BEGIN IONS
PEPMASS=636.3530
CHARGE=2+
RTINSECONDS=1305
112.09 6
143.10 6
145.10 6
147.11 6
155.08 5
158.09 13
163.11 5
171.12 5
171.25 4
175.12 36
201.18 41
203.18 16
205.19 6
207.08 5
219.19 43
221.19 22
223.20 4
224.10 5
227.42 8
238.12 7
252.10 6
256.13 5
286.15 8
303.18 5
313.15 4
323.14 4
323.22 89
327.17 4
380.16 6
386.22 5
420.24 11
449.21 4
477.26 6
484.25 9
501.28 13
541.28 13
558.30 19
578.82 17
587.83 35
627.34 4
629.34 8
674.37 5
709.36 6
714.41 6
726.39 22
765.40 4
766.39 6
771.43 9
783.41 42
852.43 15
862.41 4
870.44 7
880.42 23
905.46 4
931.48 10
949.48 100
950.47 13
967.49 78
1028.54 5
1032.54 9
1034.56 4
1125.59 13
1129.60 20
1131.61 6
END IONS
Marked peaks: imm R-NH3 at 112.09 | y1-NH3 at 158.09 | y1 at 175.12 | int(GPT-H2O) at 238.12 | int(GPT) at 256.13 | y3-NH3 at 286.15 | y3 at 303.18 | int(SGPA) at 313.15 | int(AGPT) at 327.17 | y4-H2O at 386.22 | y5-NH3 at 484.25 | y5 at 501.28 | y6-NH3 at 541.28 | y6 at 558.30 | precursor-H2O^2+ at 627.34 | y7 at 629.34 | y8-NH3 at 709.36 | b5 at 714.41 | y8 at 726.39 | y9-H2O at 765.40 | y9-NH3 at 766.39 | b6 at 771.43 | y9 at 783.41 | y10-H2O at 852.43 | y10 at 870.44
Potential peptides:
- (+304.21)-PSGPAGPTGAR (prob. 99%)
Intensity explained: 29%
Precursor neutral mass: 1270.691 Da
Specificity: one end was not made by the enzyme
Order not shown by the fragments: P7-T8, G9-A10

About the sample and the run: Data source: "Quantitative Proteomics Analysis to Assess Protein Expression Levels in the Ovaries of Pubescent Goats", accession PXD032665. The sample analysed here came from Capra hircus. Experimental condition: strain: Anhui white goat; material: ovary; itraq mix: prepubertal and pubertal ovaries. Protein digestion was performed with trypsin. Run on Q Exactive HF.